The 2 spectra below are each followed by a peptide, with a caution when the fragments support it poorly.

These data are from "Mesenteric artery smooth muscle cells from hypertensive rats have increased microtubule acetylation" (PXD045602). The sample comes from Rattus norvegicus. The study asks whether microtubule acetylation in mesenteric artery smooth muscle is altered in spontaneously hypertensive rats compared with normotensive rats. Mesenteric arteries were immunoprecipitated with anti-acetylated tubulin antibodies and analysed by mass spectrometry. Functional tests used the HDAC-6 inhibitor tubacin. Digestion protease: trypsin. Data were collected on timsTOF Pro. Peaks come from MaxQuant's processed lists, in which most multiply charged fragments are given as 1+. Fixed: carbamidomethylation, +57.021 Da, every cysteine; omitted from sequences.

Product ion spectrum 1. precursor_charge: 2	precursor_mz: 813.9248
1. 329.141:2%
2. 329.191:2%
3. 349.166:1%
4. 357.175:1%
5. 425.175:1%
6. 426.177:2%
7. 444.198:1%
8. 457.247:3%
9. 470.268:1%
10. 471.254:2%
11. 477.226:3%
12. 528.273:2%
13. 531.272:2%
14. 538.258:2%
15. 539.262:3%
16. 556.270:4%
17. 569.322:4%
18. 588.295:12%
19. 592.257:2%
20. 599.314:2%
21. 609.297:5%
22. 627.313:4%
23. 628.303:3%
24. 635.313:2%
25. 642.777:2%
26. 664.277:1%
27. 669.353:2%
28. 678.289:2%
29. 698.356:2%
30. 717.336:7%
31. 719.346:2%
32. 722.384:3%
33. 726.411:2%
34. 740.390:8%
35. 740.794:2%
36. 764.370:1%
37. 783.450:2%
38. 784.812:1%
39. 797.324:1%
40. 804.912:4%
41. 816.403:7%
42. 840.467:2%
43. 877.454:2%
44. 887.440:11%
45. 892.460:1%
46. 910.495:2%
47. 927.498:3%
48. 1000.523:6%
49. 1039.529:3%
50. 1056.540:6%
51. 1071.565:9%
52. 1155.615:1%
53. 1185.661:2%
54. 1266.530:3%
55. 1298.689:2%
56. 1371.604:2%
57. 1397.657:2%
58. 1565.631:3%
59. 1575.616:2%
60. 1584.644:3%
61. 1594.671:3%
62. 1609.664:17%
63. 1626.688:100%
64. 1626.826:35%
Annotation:
  329.14 b4
  357.18 internal AVEG
  425.18 b6-H2O
  528.27 a7
  531.27 y5
  538.26 b7-H2O
  556.27 b7
  588.30 y6
  599.31 a8
  609.30 b8-H2O
  627.31 b8
  717.34 y7
  722.38 b9-H2O
  740.39 b9
  804.91 precursor-H2O 2+
  816.40 y8
  887.44 y9
  910.50 b11
  1000.52 y10
  1039.53 b12
  1071.57 y11
  1298.69 y14
  1626.83 precursor
Interpretation: EAGAGGLAIAVEGPSKAE
Certainty: 90%
Next best: none
Modifications: none; Elemental formula: C69H115N19O26; Theoretical neutral mass: 1625.8261 Da; Error: +5.5 ppm; Intensity explained: 40%; Bond coverage: 8 of 17

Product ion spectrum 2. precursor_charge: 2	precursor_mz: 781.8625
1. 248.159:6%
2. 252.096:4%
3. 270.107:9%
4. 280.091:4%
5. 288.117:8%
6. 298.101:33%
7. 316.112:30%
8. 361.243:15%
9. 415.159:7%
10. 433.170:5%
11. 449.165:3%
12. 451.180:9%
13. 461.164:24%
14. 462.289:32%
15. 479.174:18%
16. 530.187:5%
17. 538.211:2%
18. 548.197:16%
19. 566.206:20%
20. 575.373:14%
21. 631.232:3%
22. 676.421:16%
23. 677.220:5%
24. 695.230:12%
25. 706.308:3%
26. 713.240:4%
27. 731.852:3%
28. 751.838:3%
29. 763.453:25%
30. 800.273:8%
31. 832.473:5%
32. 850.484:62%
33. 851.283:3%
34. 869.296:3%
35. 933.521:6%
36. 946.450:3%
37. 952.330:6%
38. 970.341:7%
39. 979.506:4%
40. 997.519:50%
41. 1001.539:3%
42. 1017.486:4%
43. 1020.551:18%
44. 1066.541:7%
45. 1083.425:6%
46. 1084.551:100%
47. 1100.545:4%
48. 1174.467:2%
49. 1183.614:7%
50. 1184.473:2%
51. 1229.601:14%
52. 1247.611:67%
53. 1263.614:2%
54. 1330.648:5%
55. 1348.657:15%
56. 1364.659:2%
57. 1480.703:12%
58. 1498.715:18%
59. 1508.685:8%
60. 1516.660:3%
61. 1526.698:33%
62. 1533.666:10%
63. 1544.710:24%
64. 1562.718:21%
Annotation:
  248.16 y2
  361.24 y3
  449.17 b4-H2O
  462.29 y4
  575.37 y5
  676.42 y6
  695.23 b6-H2O
  713.24 b6
  763.45 y7
  800.27 b7
  832.47 y8-H2O
  850.48 y8
  869.30 b8-H2O
  970.34 b9-H2O
  1083.43 b10-H2O
  1184.47 b11-H2O
  1562.72 precursor
Interpretation: DSTYS[Formyl]MSSTLTLTK
Certainty: 75%
Next best: none